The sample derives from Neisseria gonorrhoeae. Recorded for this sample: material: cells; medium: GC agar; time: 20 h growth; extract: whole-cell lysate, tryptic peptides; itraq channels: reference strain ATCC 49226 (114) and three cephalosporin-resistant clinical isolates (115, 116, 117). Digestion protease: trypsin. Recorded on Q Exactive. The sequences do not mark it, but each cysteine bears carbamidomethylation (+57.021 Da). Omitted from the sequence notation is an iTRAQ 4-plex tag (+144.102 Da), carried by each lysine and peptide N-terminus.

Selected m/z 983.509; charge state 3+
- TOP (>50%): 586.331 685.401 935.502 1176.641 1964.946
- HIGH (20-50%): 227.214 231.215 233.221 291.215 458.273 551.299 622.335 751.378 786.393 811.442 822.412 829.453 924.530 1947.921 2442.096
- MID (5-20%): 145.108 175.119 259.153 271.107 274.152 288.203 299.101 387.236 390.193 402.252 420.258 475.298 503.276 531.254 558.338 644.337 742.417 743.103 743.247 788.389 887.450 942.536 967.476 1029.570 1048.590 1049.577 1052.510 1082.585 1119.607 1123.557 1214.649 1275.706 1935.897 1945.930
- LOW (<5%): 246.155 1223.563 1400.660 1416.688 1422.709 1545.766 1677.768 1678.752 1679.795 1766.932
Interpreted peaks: 291.215 (y1) | 420.258 (y2) | 551.299 (y3) | 622.335 (y4) | 751.378 (y5) | 822.412 (y6) | 935.502 (y7) | 1048.590 (y8) | 1176.641 (y10) | 1275.706 (y11) | 274.152 (b1) | 387.236 (b2) | 458.273 (b3) | 586.331 (b4) | 685.401 (b5) | 742.417 (b6) | 829.453 (b7) | 942.536 (b8) | 1029.570 (b9) | 1214.649 (b11) | 1123.557 (y21-18(2+)) | 811.442 (b7-18) | 924.530 (b8-18) | 246.155 (a1) | 558.338 (a4) | 145.108 (intact tag)
Proposed sequence: EIAQVGSISANSDEQVGAIIAEAMEK 99%
Molecular formula: C119[13C]6H210N32[15N]2O45S
Theoretical neutral mass: 2947.5052 Da
Matched intensity: 58%
Bond coverage: 20 of 25
Precursor neutral mass: 2947.505 Da
Order not fixed by the main ion series: A10-N11, S12-Q15, G17-A18